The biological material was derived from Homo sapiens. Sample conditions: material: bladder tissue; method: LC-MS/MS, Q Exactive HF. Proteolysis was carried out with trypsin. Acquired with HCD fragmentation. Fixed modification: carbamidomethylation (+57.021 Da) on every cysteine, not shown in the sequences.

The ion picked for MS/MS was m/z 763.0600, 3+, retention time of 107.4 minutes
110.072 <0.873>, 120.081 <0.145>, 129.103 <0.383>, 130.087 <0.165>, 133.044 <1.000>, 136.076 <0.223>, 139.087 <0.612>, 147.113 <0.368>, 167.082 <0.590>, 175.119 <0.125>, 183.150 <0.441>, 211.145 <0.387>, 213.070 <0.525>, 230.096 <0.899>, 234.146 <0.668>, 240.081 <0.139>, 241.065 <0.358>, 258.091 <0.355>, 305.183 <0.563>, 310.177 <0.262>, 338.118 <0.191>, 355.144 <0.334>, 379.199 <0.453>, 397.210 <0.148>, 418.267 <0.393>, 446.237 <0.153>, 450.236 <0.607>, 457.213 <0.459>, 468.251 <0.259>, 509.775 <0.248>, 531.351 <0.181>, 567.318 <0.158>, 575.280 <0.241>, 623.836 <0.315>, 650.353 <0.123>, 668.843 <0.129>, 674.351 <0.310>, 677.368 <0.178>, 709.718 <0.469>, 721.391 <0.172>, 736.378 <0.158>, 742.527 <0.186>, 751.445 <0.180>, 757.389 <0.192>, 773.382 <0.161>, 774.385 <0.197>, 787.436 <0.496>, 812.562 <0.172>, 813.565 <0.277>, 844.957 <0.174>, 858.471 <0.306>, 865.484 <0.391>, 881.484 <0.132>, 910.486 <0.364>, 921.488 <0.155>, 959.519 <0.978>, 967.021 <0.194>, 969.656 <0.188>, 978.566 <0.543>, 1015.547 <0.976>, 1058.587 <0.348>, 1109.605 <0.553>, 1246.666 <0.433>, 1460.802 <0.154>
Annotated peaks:
| m/z | ion |
|---|---|
| 147.113 | y1 +K |
| 234.146 | y2 +S |
| 305.183 | y3 +A |
| 418.267 | y4 +L |
| 531.351 | y5 +L |
| 751.445 | y7 +GY |
| 865.484 | y8 +N |
| 978.566 | y9 +L |
| 1109.605 | y10 +M |
| 1246.666 | y11 +H |
| 623.836 | y11++ |
| 1460.802 | y13 +TL |
| 844.957 | y15++ +DI |
| 910.486 | y16++ +M |
| 967.021 | y17++ +L |
| 1015.547 | y18++ +P |
| 677.368 | y18+++ |
| 709.718 | y19+++ +P |
| 258.091 | b2 +CP |
| 355.144 | b3 +P |
| 129.103 | y1-H2O |
| 130.087 | y1-NH3 |
| 240.081 | b2-H2O |
| 133.044 | a1 |
| 230.096 | a2 |
| 757.389 | p-NH3+++ |
| 183.150 | internal PL-CO |
| 211.145 | internal PL |
| 457.213 | internal PLMD |
| 110.072 | immonium H |
| 136.076 | immonium Y |
Proposed sequence: CPPLMDITLHMLNGYLLASK
Confidence: 99%
Modifications: only the fixed ones | Calculated monoisotopic mass: 2286.1575 Da | Error: +0.3 ppm | Source protein: Integrator complex subunit 2 (INTS2, Q9H0H0) | Position in protein: 870-889 | Species: Homo sapiens